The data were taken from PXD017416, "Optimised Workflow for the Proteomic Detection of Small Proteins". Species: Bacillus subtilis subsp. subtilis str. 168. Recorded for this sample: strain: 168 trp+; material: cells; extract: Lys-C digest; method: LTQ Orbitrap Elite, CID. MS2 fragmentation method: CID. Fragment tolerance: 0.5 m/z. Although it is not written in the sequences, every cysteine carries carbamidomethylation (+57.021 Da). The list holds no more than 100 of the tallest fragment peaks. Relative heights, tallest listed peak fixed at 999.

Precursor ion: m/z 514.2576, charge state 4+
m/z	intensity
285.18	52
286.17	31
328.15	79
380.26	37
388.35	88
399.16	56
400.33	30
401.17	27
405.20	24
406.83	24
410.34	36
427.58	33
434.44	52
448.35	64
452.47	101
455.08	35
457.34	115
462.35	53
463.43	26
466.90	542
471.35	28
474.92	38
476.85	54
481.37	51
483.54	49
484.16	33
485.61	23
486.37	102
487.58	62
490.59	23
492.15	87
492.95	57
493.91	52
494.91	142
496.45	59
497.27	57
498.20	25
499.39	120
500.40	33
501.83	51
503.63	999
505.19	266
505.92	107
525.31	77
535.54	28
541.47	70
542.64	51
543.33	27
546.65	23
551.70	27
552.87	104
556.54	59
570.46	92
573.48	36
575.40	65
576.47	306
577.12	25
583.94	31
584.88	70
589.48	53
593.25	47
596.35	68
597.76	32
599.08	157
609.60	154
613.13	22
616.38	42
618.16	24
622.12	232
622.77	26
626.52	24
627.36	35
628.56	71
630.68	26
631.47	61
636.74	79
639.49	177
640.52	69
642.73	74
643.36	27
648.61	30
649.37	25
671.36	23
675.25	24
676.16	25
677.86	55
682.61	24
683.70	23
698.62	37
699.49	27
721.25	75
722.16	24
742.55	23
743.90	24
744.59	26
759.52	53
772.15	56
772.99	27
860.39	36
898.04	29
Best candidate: (carb)-FHALTSHDEITYAHGALK (likely)
Marked peaks:
328.15 b_2
388.35 y_4
452.47 y_12^3
525.31 y_5
552.87 y_15^3
576.47 y_16^3
596.35 y_6
599.08 b_16^3
609.60 y_11^2
622.12 y_17^3
639.49 b_11-18^2
759.52 y_7
860.39 y_8